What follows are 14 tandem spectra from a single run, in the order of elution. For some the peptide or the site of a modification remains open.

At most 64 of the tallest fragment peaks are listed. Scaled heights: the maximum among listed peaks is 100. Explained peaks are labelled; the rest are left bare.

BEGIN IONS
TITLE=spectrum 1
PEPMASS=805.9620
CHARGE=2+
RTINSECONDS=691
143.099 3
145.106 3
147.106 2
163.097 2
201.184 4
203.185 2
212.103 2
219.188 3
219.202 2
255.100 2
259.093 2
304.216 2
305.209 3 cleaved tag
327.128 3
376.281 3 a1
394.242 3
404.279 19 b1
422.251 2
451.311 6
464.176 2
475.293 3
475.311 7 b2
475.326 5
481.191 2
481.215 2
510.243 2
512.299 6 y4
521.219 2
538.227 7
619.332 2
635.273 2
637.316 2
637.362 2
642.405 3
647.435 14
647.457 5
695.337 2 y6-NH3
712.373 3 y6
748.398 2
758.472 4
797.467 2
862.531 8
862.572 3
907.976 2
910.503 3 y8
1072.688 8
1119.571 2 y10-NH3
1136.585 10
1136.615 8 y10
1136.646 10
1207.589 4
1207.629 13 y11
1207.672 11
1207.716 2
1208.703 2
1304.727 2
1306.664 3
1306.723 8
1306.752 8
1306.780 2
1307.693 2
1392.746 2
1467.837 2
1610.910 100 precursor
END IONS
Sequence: (itraq8)-VAPEVVAEHTVR
Match confidence: very likely, 90%
Competing matches: none

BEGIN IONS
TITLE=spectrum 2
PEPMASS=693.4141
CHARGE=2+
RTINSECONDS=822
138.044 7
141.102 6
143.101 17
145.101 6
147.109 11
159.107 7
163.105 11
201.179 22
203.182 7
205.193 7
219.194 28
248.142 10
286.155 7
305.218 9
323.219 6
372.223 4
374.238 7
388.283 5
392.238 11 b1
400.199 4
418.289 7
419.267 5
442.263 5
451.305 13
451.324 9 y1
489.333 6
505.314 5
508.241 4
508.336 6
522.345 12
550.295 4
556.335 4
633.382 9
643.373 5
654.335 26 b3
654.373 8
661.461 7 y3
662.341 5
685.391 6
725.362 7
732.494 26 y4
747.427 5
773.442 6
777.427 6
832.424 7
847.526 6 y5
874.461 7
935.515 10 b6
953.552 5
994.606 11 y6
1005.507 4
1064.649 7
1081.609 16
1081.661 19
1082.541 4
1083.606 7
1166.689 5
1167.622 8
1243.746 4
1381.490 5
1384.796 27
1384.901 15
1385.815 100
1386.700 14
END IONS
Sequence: (itraq8)-SFDAPIK(itraq8)
Match confidence: toss-up, 50%
Competing matches: (itraq8)-SFDAPLK(itraq8) [toss-up, 50%]

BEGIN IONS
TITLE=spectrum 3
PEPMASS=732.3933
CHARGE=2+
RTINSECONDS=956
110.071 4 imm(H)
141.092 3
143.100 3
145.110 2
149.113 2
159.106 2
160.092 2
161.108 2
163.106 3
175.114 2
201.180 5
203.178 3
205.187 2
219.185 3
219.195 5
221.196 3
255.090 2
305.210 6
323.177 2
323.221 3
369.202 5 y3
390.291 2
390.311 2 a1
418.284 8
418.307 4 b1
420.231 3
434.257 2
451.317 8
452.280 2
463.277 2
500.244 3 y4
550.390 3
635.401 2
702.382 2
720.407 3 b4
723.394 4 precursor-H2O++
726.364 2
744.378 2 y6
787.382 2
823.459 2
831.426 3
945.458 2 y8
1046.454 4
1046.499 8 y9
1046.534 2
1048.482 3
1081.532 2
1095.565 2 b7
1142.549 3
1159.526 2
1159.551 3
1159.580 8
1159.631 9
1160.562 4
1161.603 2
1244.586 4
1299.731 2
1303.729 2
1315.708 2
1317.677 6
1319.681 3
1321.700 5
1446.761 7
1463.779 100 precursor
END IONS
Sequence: (itraq8)-LTNSLMMHGR
Match confidence: very likely, 90%
Competing matches: none

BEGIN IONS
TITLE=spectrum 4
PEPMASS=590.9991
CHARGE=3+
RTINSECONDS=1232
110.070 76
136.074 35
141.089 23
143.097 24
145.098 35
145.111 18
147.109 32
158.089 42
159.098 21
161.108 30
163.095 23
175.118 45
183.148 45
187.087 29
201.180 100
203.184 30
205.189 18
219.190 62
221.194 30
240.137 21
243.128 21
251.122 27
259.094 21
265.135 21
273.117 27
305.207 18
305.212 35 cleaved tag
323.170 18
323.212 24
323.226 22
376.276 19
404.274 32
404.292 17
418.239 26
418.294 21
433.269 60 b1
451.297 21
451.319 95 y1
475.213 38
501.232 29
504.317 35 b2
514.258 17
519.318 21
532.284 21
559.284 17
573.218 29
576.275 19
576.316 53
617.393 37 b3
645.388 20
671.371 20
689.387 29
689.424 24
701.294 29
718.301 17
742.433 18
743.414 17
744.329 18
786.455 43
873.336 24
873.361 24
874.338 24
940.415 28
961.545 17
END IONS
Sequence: (itraq8)-QALTDQMDLK(itraq8)
Match confidence: very likely, 90%
Competing matches: none

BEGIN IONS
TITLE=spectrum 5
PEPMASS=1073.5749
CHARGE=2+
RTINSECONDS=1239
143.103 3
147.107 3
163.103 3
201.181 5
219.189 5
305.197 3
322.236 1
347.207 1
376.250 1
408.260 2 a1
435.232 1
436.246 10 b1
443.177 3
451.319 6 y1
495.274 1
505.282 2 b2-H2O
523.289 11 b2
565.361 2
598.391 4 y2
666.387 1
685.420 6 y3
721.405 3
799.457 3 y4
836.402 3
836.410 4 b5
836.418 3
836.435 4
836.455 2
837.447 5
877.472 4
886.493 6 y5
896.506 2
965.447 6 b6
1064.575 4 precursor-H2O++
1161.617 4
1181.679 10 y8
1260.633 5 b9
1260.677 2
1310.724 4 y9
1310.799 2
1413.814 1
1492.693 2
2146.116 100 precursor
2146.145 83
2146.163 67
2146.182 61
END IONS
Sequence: (itraq8)-MSPTDEPVVSNSFK(itraq8)
Match confidence: near certain, 99%
Competing matches: none

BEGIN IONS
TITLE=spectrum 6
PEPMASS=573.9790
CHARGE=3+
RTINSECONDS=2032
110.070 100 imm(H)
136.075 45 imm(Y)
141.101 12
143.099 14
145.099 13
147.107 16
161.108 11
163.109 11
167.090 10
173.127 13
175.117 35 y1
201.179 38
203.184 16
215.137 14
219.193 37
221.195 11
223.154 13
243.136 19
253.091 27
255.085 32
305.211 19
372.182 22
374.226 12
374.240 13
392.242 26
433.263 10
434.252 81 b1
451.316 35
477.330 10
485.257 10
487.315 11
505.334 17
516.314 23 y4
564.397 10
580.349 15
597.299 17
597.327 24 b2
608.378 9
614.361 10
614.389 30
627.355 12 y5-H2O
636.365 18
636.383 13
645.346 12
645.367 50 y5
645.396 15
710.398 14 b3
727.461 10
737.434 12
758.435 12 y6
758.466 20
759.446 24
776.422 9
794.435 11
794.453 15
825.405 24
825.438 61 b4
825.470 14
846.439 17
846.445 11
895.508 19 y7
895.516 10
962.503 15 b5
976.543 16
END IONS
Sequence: (itraq8)-EYIDHIEEIVR
Match confidence: near certain, 99%
Competing matches: none

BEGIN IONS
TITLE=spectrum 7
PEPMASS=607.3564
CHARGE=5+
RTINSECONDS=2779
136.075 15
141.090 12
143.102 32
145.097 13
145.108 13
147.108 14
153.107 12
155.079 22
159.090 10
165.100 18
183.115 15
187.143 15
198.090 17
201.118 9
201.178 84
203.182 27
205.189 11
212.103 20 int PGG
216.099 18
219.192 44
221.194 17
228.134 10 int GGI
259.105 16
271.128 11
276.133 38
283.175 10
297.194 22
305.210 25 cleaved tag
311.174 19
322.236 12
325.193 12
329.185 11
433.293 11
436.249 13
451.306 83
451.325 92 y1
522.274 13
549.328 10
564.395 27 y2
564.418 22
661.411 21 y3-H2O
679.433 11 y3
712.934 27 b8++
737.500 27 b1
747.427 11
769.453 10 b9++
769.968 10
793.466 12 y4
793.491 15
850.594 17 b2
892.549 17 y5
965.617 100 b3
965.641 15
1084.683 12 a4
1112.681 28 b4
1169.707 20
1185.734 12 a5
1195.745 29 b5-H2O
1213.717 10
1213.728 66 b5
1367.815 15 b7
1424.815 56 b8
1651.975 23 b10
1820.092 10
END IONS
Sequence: (itraq8)-K(itraq8)LDFTPGGINTIFQVNDLK(itraq8)
Match confidence: near certain, 99%
Competing matches: none

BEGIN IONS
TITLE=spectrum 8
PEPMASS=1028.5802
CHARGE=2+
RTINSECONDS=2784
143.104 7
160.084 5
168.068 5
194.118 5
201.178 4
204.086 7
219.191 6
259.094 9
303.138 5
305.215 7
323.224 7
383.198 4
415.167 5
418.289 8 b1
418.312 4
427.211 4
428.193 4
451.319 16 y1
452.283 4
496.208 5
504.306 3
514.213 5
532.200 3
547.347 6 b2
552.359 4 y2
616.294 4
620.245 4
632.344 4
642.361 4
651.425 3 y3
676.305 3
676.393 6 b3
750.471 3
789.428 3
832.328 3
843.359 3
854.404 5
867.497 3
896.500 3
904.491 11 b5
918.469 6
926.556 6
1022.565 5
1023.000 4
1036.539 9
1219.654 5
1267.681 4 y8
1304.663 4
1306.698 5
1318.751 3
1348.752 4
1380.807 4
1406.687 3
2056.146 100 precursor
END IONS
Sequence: (itraq8)-LEEIDMLQEVTK(itraq8)
Match confidence: near certain, 99%
Competing matches: none

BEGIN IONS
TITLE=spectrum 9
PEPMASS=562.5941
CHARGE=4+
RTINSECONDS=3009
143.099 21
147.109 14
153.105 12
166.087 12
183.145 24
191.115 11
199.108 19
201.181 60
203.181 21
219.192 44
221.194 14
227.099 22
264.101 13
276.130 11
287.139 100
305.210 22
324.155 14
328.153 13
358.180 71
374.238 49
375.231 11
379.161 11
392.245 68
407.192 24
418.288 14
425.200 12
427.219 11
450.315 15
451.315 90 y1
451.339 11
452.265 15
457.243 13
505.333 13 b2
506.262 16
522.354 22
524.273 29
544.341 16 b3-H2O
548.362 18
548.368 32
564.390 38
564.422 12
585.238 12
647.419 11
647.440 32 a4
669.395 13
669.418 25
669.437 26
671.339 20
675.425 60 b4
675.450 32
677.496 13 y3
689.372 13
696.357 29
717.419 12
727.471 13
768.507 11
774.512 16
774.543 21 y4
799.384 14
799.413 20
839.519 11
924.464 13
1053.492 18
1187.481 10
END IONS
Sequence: (itraq8)-LSGLPPETVFQPLLK(itraq8)
Match confidence: very likely, 90%
Competing matches: none

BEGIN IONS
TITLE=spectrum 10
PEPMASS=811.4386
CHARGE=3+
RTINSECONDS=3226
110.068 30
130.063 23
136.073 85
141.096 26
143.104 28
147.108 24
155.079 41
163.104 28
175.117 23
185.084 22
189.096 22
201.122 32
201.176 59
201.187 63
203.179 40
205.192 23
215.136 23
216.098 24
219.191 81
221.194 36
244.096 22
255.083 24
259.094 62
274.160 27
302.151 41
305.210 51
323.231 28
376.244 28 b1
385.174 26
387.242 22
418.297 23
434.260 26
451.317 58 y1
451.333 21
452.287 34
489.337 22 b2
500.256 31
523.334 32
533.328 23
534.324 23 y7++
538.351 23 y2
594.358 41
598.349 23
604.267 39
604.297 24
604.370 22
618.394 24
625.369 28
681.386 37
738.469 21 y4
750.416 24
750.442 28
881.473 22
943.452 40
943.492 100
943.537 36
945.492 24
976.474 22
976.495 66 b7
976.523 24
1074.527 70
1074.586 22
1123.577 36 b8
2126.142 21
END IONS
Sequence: (itraq8)-AIEDGADFIETDILSSK(itraq8)
Match confidence: very likely, 90%
Competing matches: none

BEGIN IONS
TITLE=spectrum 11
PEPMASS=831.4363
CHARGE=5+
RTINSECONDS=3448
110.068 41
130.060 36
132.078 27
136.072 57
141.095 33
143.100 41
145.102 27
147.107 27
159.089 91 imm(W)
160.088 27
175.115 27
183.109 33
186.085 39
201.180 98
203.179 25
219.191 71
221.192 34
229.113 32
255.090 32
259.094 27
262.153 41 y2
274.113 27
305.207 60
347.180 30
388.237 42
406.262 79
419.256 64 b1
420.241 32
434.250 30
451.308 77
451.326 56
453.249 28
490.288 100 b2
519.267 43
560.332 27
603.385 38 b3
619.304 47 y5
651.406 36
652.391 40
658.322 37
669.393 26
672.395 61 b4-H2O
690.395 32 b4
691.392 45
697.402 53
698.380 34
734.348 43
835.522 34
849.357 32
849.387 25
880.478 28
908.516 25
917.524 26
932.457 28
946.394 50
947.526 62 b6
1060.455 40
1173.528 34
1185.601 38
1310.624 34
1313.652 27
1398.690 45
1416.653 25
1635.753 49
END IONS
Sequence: (itraq8)-NALSWALENLADK(itraq8)GDTFYIIHINPNDLDESR
Match confidence: toss-up, 60%
Competing matches: none

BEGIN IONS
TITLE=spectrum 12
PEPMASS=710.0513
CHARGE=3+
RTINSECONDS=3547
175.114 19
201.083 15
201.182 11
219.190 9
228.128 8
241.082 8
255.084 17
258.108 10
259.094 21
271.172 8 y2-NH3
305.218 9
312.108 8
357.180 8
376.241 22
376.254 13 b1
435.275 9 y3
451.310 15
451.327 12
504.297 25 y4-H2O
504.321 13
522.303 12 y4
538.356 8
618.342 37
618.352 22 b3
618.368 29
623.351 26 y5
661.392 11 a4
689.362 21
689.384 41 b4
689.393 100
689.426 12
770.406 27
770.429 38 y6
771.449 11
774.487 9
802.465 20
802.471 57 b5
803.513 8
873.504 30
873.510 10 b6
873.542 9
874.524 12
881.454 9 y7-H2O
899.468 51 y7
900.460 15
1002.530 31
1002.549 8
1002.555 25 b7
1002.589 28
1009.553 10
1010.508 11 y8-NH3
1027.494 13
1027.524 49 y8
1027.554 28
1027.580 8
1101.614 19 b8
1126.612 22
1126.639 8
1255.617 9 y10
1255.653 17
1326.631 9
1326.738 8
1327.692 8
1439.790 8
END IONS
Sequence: (itraq8)-AQNALAEVQEFTSFLR
Match confidence: near certain, 99%
Competing matches: none

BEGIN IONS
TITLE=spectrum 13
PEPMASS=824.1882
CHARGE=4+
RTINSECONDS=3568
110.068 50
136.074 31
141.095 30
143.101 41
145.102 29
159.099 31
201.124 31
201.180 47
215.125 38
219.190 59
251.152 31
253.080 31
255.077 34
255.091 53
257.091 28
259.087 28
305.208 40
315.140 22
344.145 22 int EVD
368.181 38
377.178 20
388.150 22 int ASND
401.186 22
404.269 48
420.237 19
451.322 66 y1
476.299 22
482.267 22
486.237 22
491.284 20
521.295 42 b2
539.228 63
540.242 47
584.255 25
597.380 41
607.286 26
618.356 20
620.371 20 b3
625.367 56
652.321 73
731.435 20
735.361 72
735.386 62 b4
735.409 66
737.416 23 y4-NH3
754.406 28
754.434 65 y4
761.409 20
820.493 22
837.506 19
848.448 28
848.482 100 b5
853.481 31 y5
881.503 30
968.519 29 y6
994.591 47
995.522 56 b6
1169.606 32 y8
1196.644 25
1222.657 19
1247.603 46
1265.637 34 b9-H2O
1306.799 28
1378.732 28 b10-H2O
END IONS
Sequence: (itraq8)-SEVDIFNSSLASLISSVASNDVESSK(itraq8)
Match confidence: very likely, 90%
Competing matches: none

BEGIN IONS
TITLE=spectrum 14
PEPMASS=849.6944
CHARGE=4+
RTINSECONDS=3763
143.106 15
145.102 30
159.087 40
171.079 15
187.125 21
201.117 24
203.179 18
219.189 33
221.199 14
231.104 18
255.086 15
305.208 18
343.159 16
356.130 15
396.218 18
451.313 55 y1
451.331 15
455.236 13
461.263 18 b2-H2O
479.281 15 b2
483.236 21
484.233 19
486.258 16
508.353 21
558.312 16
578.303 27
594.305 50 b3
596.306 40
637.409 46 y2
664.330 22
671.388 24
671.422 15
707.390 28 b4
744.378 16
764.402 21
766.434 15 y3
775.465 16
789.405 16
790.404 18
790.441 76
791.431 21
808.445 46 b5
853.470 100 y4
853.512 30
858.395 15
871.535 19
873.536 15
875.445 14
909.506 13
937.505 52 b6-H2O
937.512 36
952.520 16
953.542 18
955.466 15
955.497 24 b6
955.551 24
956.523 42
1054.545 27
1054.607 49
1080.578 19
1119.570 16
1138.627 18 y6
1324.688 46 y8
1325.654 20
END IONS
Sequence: (itraq8)-SSDLTFVTTSNGPLTFVGEWVSEWK(itraq8)
Match confidence: very likely, 90%
Competing matches: none

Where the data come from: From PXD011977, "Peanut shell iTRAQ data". The sample under study is from Arachis hypogaea. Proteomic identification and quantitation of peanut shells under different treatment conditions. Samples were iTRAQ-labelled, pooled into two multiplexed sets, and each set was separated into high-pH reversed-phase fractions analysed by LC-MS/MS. Sample conditions: run type: fraction series; material: shell; extract: high-pH reversed-phase peptide fraction; itraq channels: mixed treatment conditions. Cleavage enzyme: trypsin. Recorded on TripleTOF 5600.